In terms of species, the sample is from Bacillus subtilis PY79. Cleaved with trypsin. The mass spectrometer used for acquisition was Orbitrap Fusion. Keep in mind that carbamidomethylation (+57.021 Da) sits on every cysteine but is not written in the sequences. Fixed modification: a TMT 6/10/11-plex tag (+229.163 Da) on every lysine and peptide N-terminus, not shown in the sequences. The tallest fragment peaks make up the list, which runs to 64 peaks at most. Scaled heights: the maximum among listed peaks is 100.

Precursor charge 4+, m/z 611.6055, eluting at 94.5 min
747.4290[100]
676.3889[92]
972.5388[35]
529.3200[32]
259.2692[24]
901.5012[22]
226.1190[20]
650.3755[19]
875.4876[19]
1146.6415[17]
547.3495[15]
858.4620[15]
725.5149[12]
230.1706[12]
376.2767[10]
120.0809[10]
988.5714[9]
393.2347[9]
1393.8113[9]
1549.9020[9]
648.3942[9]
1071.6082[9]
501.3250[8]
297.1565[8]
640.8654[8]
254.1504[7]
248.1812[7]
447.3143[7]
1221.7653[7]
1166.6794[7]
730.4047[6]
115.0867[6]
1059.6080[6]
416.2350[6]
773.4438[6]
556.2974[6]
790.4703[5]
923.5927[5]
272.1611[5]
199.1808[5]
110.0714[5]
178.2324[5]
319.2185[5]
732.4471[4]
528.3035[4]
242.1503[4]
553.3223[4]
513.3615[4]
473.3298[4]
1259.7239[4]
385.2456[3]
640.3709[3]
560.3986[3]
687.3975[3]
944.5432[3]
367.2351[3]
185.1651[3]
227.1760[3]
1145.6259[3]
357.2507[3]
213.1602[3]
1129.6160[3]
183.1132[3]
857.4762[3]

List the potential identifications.
EGIFPQAVIISAIQPPHIQR, probability 99%

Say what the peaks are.
747.4290: y6
676.3889: b4
972.5388: b7
529.3200: b3
901.5012: b6
226.1190: int. PQ
650.3755: y5
875.4876: y7
1146.6415: y10
858.4620: y7-NH3
230.1706: whole tag
120.0809: Imm-F
988.5714: y8
648.3942: a4
1071.6082: b8
501.3250: a3
297.1565: int. PQA
254.1504: int. ISA-H2O
1166.6794: b9-H2O
730.4047: y6-NH3
1059.6080: y9
416.2350: b2
773.4438: b5
272.1611: int. ISA
199.1808: int. II-CO
110.0714: Imm-H
242.1503: int. IQ
553.3223: y4
1259.7239: y11
385.2456: int. IISA
944.5432: a7
185.1651: int. VI-CO
227.1760: int. II
213.1602: int. VI
1129.6160: y10-NH3

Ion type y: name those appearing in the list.
y4, y5, y6, y7, y8, y9, y10 and y11.